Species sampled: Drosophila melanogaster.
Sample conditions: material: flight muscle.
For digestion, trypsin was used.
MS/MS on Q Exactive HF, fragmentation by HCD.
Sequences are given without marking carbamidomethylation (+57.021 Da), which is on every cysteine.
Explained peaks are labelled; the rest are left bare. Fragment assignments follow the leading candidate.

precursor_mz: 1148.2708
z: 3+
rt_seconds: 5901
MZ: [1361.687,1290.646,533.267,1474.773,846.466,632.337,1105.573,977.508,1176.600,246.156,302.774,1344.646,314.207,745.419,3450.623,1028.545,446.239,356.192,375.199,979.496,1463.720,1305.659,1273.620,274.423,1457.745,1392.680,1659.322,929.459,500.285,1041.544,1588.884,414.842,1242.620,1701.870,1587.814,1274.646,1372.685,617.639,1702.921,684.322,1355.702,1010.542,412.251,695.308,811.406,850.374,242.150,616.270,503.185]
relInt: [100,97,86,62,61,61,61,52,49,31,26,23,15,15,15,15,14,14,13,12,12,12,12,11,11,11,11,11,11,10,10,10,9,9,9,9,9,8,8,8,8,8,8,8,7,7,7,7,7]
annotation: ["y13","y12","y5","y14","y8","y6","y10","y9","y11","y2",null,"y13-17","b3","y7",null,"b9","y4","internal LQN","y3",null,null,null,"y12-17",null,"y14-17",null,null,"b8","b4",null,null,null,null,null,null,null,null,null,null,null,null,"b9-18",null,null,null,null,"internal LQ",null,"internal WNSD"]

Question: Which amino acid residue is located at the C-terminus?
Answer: Arginine, symbol R.

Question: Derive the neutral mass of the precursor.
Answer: Using (m/z − 1.00728) × 3, the mass is 3441.791 Da.

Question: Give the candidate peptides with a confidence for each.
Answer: SLIWNSDLVETLELQNLLANAQMTIVSAEAR (confidence 99%)